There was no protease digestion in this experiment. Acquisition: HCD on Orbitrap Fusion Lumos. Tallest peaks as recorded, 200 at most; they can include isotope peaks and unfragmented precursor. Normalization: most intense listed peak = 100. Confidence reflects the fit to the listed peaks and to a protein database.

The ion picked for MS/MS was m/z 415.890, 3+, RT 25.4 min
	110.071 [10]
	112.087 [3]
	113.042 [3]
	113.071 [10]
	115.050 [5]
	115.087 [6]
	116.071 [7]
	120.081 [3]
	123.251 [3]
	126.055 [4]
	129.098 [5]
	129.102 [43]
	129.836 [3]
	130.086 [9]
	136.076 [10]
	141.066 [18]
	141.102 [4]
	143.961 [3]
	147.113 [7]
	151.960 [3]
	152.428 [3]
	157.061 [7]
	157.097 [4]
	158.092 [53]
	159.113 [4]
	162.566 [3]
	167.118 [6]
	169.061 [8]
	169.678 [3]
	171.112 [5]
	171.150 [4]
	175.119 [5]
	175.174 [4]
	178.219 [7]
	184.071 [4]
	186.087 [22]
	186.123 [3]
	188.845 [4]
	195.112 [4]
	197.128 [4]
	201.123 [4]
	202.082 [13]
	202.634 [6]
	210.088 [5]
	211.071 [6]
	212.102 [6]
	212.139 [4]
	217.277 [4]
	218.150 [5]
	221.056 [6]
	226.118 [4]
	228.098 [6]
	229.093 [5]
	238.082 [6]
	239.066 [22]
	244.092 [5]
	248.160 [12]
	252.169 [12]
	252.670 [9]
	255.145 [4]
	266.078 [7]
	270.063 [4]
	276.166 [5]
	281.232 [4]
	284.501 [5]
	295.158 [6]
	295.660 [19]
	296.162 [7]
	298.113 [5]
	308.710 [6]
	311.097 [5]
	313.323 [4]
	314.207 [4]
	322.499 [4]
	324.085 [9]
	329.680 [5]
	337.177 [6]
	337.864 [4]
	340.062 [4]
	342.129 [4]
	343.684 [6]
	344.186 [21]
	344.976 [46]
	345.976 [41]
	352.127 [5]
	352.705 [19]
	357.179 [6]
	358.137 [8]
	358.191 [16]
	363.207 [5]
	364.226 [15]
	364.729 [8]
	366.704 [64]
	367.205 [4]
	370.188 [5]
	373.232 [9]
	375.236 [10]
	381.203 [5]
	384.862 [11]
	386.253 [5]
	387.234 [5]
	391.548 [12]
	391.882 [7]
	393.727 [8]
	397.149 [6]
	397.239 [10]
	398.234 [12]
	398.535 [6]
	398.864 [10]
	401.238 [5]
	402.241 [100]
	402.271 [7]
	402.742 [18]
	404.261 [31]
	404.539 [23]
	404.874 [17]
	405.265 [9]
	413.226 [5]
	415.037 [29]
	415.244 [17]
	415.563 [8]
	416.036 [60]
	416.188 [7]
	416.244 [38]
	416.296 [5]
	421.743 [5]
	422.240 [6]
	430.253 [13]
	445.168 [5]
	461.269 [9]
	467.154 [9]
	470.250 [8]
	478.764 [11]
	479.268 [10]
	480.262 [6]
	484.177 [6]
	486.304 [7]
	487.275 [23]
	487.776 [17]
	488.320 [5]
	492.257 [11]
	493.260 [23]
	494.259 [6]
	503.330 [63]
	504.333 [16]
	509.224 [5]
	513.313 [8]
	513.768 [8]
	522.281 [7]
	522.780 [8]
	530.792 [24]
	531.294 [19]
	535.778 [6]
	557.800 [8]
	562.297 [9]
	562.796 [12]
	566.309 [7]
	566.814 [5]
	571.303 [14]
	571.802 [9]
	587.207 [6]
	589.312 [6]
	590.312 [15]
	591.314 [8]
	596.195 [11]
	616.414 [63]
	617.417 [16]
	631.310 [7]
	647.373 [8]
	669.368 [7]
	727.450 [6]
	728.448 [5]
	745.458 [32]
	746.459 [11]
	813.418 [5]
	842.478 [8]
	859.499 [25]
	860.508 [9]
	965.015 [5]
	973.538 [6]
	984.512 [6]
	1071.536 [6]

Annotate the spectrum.
R-NH3 immonium = 112.087, y2-NH3++ = 116.071, y1-H2O = 129.102, y1-NH3 = 130.086, y1 = 147.113, a2 = 158.092, b2-NH3 = 169.061, b2 = 186.087, y3++ = 202.634, y2 = 248.160, y4++ = 252.169, y5++ = 308.710, int. NEL = 357.179, int. NNE = 358.137, y6-H2O++ = 364.226, y6-H2O++ 13C = 364.729, y6++ = 373.232, y3-H2O = 386.253, y3-NH3 = 387.234, y3 = 404.261, y3 13C = 405.265, y7-NH3++ = 421.743, y7++ = 430.253, int. SNNE = 445.168, y8-NH3++ = 478.764, y8-NH3++ 13C = 479.268, b5-NH3 = 484.177, y4-NH3 = 486.304, y8++ = 487.275, y8++ 13C = 487.776, y4 = 503.330, y4 13C = 504.333, y9-NH3++ = 522.281, y9-NH3++ 13C = 522.780, y9++ = 530.792, y9++ 13C = 531.294, y10-NH3++ = 557.800, y10++ = 566.309, y10++ 13C = 566.814, y5 = 616.414, y5 13C = 617.417, y6-H2O = 727.450, y6-H2O 13C = 728.448, y6 = 745.458, y6 13C = 746.459, y7-NH3 = 842.478, y7 = 859.499, y7 13C = 860.508, y8 = 973.538

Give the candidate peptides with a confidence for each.
NASNNELVRTK, probability 0.99